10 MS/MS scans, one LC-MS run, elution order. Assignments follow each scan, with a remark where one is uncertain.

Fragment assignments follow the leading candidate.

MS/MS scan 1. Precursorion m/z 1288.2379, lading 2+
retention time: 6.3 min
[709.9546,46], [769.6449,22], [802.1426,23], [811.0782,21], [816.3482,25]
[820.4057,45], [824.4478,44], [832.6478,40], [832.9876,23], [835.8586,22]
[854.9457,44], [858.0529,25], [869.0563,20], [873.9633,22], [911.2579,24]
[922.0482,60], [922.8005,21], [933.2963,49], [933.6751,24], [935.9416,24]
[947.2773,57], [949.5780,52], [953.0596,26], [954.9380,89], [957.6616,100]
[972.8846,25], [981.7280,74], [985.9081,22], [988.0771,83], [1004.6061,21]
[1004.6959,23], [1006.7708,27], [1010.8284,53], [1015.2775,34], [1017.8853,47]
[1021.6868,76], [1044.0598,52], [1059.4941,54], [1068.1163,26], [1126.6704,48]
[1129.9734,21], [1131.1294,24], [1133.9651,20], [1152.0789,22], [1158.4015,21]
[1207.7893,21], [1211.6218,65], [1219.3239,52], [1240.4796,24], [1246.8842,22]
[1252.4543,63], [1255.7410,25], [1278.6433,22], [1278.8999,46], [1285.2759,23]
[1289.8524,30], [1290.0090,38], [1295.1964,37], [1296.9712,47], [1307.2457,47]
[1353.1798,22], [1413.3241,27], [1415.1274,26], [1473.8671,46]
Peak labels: none
Leading candidate: not identified

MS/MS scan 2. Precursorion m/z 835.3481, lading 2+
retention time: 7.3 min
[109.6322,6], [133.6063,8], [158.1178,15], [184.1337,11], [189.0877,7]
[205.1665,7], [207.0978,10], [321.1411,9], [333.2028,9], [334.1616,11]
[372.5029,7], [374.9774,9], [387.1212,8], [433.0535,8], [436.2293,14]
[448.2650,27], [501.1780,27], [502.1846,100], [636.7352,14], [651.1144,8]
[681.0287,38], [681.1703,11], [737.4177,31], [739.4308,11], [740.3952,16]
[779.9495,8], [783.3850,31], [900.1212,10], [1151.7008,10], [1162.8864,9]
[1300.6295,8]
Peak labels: none
Leading candidate: no peptide assigned

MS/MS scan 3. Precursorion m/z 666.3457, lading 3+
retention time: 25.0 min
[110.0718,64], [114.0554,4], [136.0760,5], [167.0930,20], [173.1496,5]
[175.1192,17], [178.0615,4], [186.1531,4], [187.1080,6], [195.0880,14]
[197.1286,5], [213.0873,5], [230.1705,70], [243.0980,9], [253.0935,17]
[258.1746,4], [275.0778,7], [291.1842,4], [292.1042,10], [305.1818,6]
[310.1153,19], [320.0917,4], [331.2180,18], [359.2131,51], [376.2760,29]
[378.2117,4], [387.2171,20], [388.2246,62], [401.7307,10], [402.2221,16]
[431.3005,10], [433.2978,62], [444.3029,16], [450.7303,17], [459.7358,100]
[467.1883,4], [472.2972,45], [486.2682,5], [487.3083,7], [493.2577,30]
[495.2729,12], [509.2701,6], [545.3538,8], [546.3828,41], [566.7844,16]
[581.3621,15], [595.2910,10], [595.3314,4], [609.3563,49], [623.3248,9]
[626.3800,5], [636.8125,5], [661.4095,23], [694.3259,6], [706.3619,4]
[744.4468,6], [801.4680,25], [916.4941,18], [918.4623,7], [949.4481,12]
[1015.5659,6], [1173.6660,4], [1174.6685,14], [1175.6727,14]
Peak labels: 110.0718 (Imm-H); 167.0930 (internal HG-CO); 195.0880 (internal HG); 230.1705 (intact tag); 253.0935 (internal HD); 305.1818 (b3^2); 310.1153 (internal GHD); 320.0917 (internal DGM(ox)); 331.2180 (a1); 359.2131 (b1); 376.2760 (y1); 402.2221 (b5^2); 433.2978 (y2); 444.3029 (a2); 450.7303 (b6-H2O^2); 459.7358 (b6^2); 467.1883 (internal HDVD); 472.2972 (b2); 509.2701 (b7^2); 546.3828 (y3); 566.7844 (b8^2); 581.3621 (a3); 595.2910 (b9^2); 609.3563 (b3); 661.4095 (y4); 744.4468 (y5-CH4SO); 801.4680 (y6-CH4SO); 916.4941 (y7-CH4SO); 918.4623 (b6); 1015.5659 (y8-CH4SO)
Leading candidate: (tmt)-EIHGHDVDGM(ox)DLGK(tmt)
Estimated probability: 0.99
Alternatives: none in contention
Species: Mus musculus

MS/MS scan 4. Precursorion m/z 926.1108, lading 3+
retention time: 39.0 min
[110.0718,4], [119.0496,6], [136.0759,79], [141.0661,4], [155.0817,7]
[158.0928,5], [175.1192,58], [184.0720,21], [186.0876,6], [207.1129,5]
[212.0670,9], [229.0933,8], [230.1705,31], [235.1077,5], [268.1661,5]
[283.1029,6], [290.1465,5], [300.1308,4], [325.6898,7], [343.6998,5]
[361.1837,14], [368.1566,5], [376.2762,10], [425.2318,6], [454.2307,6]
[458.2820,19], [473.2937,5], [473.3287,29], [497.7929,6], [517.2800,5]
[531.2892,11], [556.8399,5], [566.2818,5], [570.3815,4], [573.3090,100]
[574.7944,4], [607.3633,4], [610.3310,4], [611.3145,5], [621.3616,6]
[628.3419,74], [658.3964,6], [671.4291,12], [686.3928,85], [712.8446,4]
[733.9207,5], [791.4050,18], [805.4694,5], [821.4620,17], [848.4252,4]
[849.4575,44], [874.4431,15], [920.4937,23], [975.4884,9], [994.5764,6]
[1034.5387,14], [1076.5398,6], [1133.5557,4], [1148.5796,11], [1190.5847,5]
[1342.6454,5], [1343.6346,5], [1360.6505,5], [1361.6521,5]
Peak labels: none
Leading candidate: no confident match

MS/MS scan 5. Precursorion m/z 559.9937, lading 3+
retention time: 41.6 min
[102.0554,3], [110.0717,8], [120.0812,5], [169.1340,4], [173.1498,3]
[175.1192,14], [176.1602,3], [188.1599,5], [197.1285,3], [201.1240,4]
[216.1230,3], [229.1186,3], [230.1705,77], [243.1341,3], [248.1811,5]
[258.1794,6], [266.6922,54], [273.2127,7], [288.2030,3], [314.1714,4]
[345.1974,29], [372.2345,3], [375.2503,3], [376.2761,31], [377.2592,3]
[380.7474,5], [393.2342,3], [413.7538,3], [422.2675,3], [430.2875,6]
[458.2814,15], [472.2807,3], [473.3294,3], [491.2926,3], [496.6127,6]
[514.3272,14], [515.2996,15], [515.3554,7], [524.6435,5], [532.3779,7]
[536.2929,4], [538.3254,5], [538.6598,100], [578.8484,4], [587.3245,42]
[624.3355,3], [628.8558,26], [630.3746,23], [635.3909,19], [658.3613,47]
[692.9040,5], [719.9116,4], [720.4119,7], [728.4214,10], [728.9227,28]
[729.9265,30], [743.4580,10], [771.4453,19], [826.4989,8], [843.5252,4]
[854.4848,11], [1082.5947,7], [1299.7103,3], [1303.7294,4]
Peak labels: none
Leading candidate: none found

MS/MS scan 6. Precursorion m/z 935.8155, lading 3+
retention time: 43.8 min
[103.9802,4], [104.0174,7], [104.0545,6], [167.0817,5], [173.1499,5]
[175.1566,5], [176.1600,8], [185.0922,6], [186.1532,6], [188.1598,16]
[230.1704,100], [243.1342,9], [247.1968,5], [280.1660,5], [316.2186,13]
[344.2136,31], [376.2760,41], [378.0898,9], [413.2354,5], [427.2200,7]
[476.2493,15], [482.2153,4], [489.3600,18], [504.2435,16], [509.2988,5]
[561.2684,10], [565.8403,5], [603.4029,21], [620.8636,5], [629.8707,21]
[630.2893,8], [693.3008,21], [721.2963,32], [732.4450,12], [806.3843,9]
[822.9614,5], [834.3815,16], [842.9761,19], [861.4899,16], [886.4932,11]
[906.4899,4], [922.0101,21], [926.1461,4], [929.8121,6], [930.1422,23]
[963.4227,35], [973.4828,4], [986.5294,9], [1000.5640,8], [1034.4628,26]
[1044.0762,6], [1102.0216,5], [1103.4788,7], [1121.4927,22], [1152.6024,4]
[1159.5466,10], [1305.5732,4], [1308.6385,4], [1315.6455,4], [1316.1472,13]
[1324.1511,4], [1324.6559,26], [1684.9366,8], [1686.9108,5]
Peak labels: 167.0817 (internal SP-H2O); 185.0922 (internal SP); 230.1704 (intact tag); 243.1342 (internal LE); 316.2186 (a1); 344.2136 (b1); 376.2760 (y1); 378.0898 (internal C(cam)GC(cam)); 427.2200 (internal PSLE); 476.2493 (a2); 489.3600 (y2); 504.2435 (b2); 509.2988 (y6^2); 561.2684 (b3); 565.8403 (y7^2); 603.4029 (y3); 620.8636 (y8-H2O^2); 629.8707 (y8^2); 693.3008 (a4); 721.2963 (b4); 732.4450 (y4); 806.3843 (a5); 834.3815 (b5); 842.9761 (y12^2); 861.4899 (y5); 886.4932 (y13^2); 922.0101 (y14^2); 929.8121 (precursor-H2O^3); 930.1422 (precursor-NH3^3); 963.4227 (b6); 986.5294 (y15^2); 1000.5640 (y6-NH3); 1034.4628 (b7); 1102.0216 (b17^2); 1103.4788 (b8-H2O); 1121.4927 (b8); 1305.5732 (b10); 1684.9366 (y12)
Leading candidate: (tmt)-NC(cam)GC(cam)LEASPSLEQLREENLK(tmt)
Estimated probability: 0.99
Alternatives: none in contention
Species: Mus musculus

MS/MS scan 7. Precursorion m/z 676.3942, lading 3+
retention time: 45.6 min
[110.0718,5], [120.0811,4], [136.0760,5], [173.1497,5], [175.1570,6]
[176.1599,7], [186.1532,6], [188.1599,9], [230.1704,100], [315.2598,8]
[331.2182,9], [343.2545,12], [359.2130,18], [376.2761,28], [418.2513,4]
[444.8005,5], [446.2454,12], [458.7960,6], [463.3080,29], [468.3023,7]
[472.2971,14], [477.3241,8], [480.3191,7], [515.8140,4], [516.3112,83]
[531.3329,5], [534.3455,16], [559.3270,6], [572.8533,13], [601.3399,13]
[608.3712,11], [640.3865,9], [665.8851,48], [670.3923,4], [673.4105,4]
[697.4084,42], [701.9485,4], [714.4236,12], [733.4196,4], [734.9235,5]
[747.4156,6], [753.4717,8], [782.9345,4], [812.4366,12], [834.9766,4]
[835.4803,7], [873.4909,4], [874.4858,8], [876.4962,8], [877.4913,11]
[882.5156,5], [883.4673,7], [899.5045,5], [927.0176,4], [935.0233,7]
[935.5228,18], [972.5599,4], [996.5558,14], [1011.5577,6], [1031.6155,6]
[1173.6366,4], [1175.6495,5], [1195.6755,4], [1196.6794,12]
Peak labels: 136.0760 (Imm-Y); 230.1704 (intact tag); 331.2182 (a1); 359.2130 (b1); 376.2761 (y1); 418.2513 (a2); 446.2454 (b2); 458.7960 (b4^2); 463.3080 (y2); 516.3112 (b5^2); 531.3329 (a3); 534.3455 (y3); 559.3270 (b3); 572.8533 (b6^2); 608.3712 (b7^2); 665.8851 (b8^2); 670.3923 (precursor-H2O^3); 673.4105 (internal SIK(tmt)D); 697.4084 (y4); 734.9235 (y9^2); 747.4156 (b9^2); 782.9345 (b10^2); 812.4366 (y5); 834.9766 (y11^2); 835.4803 (y11^2+i); 883.4673 (y6); 996.5558 (y7); 1031.6155 (b5)
Leading candidate: (tmt)-ESIK(tmt)DLADYASK(tmt)
Estimated probability: 0.99
Alternatives: none in contention
Species: Mus musculus

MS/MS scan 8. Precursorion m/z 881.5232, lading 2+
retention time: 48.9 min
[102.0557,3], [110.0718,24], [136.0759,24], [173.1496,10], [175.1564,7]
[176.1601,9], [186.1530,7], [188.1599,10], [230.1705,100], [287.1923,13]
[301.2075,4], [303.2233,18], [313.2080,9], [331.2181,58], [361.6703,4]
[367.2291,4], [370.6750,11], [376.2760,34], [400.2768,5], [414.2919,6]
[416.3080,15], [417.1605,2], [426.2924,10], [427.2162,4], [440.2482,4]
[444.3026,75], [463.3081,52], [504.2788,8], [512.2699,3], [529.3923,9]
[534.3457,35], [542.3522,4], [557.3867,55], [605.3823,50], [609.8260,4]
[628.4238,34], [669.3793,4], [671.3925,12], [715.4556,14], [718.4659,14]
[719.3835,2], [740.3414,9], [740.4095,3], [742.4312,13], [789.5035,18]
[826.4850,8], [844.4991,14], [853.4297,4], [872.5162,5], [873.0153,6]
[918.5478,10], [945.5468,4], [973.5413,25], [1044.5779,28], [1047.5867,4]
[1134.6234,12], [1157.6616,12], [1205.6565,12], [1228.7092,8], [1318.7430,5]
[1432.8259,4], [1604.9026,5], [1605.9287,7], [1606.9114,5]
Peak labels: 102.0557 (Imm-E); 230.1705 (intact tag); 303.2233 (a1); 331.2181 (b1); 376.2760 (y1); 416.3080 (a2); 417.1605 (internal ASEE); 426.2924 (b2-H2O); 444.3026 (b2); 463.3081 (y2); 529.3923 (a3); 534.3457 (y3); 557.3867 (b3); 605.3823 (y4); 628.4238 (b4); 715.4556 (b5); 718.4659 (y5); 789.5035 (y6); 826.4850 (b6-H2O); 844.4991 (b6); 872.5162 (precursor-H2O^2); 873.0153 (precursor-NH3^2); 918.5478 (y7); 945.5468 (a7); 973.5413 (b7); 1044.5779 (b8); 1047.5867 (y8); 1134.6234 (y9); 1157.6616 (b9); 1205.6565 (y10); 1228.7092 (b10); 1318.7430 (y11)
Leading candidate: (tmt)-TLLASEEAIAASK(tmt)
Estimated probability: 0.99
Alternatives: none in contention
Species: Mus musculus

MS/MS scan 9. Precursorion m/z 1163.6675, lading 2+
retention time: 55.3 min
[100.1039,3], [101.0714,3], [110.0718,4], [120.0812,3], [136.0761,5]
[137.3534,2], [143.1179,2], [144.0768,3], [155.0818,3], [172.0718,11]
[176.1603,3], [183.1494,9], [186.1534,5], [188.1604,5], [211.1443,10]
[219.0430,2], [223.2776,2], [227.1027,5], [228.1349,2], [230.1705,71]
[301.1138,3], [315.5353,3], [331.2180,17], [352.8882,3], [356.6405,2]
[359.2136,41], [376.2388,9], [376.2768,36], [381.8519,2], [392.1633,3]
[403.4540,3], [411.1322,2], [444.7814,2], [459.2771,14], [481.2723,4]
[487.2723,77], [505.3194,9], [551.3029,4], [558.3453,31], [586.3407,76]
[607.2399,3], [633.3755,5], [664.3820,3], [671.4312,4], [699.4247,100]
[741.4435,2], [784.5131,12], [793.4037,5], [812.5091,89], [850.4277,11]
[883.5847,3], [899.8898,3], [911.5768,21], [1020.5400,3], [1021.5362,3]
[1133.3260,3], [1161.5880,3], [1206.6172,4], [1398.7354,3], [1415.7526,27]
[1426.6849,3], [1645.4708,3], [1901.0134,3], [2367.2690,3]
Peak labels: 101.0714 (Imm-Q); 183.1494 (internal PL-CO); 211.1443 (internal PL); 228.1349 (internal QV); 230.1705 (intact tag); 331.2180 (a1); 359.2136 (b1); 376.2768 (y1); 459.2771 (a2); 487.2723 (b2); 505.3194 (y2); 558.3453 (a3); 586.3407 (b3); 633.3755 (y3); 671.4312 (a4); 699.4247 (b4); 784.5131 (a5); 793.4037 (y4); 812.5091 (b5); 850.4277 (y5); 883.5847 (a6); 911.5768 (b6); 1020.5400 (y7); 1021.5362 (y7+i); 1398.7354 (y11-NH3); 1415.7526 (y11)
Leading candidate: (tmt)-EQVLLVPLGQGLGC(cam)QEK(tmt)
Estimated probability: 0.99
Alternatives: none in contention
Species: Mus musculus

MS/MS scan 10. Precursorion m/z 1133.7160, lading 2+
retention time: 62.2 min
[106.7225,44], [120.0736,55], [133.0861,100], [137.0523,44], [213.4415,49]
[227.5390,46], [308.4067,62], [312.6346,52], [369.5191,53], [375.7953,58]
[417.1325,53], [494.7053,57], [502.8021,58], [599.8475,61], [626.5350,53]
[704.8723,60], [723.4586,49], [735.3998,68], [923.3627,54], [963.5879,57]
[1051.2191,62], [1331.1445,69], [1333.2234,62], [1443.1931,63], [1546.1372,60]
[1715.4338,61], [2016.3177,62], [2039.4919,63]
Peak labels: none
Leading candidate: no reliable match

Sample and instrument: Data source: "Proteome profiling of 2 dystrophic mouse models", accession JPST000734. Sample organism: Mus musculus. The sample: strain: C57BL/6 background; material: tibialis anterior muscle; health: mixed: healthy and Duchenne muscular dystrophy models; multiplexed genotypes: wild type, mdx, mdx52 (3 mice each); fraction: IEF fraction 49. Enzymatic digestion was performed using trypsin. Which instrument and fragmentation? Q Exactive and HCD.